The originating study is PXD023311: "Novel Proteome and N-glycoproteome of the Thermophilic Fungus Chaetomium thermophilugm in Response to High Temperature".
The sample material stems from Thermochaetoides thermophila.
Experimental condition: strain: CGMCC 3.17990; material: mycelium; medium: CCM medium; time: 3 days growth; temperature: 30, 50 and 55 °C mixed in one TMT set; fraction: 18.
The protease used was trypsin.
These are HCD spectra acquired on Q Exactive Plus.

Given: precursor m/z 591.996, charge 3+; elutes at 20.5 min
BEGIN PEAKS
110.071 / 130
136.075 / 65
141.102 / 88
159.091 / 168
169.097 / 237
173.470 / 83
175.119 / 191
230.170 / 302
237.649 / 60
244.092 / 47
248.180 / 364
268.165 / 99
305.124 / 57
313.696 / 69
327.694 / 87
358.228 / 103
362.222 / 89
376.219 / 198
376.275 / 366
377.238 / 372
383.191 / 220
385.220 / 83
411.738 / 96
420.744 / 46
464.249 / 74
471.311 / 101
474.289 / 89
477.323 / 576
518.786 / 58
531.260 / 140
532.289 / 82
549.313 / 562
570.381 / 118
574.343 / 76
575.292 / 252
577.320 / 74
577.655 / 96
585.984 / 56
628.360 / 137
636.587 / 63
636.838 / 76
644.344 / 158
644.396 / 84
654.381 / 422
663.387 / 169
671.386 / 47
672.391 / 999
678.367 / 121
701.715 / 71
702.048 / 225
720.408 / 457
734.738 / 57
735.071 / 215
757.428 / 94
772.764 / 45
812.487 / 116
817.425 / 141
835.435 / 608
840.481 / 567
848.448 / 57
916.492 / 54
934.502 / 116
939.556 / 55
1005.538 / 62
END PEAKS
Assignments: 141.102 is internal PA-CO, 169.097 is internal PA, 230.170 is whole tag, 244.092 is internal DGA, 268.165 is internal PAV, 376.275 is y1, 377.238 is b1, 383.191 is internal PAVD, 464.249 is internal PPTPA, 474.289 is b2, 477.323 is y2, 574.343 is y3-H2O, 644.396 is a4, 654.381 is b4-H2O, 663.387 is y4, 672.391 is b4, 720.408 is y5, 812.487 is a6, 817.425 is y6-H2O, 835.435 is y6, 840.481 is b6, 916.492 is y7-H2O, 934.502 is y7, 939.556 is b7, 1005.538 is y8
Likeliest peptide: [TMT6plex]-FPPTPAVDGADTK[TMT6plex]
Confidence: very strong, 99%
Modified residues: a TMT 6/10/11-plex tag on the N-terminus and a TMT 6/10/11-plex tag on K13
Backbone bonds with an ion: 10 of 12
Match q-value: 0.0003
Source protein: Acyltransferase-like protein (CTHT_0068560, G0SH37)
Location: 359-371
Species: Chaetomium thermophilum